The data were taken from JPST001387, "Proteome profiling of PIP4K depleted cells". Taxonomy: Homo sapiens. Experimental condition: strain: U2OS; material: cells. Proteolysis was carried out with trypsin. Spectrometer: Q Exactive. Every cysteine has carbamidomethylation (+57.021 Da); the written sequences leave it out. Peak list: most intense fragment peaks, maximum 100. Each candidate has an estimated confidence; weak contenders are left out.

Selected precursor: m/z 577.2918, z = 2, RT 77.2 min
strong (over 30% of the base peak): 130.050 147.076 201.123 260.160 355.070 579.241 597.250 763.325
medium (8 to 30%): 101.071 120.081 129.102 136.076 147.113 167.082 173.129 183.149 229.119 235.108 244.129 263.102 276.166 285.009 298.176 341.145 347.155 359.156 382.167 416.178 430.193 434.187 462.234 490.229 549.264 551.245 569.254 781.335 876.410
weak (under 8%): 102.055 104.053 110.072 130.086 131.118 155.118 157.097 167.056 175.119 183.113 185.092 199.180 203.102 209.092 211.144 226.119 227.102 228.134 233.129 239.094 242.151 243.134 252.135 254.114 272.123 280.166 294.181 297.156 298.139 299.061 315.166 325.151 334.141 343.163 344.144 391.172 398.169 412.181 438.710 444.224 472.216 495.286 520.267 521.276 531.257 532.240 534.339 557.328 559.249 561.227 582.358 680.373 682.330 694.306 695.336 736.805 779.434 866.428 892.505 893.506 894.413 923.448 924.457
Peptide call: EVMAYRQTR
Match probability: 35%
Could also be: nothing close
Observed mass: 1152.569 Da
Fragment matches: {"Q immonium": 101.071, "a1": 102.055, "M immonium": 104.053, "Y immonium": 136.076, "y1": 175.119, "a2": 201.123, "b2": 229.119, "y2": 276.166, "b8++": 490.229}